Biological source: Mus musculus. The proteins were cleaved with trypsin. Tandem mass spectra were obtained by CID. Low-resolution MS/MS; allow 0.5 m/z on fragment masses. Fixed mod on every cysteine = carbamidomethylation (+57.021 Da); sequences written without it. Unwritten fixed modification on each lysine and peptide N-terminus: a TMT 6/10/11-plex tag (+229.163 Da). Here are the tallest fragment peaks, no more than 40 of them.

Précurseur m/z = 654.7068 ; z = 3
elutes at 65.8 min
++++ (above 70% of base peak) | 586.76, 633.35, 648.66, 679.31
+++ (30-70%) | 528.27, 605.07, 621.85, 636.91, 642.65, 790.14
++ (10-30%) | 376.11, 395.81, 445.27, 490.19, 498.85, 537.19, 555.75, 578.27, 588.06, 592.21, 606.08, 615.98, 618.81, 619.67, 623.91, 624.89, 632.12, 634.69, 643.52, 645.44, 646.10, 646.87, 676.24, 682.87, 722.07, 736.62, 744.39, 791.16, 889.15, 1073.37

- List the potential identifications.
  LINGYPSVVNADNK - 99%

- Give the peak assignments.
  b11(2+) 679.31, y9(2+) or b9(2+) 586.76, p-H2O(3+) 648.66, y5 or b5 790.14, b8-H2O(2+) 528.27, y3 605.07, y1 376.11, y2 490.19, b8(2+) 537.19, y3-NH3 588.06, b10-H2O(2+) 634.69, y4 676.24, b12(2+) 736.62, y6 889.15, y6(2+) 445.27, b8 1073.37, y3 13C 606.08

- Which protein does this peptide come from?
  PAX3- and PAX7-binding protein 1 (Paxbp1, P58501), residues 716 to 729.

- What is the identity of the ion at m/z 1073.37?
  The ion b8 accounts for m/z 1073.37: the first 8 residues (LINGYPSV), charge 1+.

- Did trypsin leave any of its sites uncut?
  None were missed.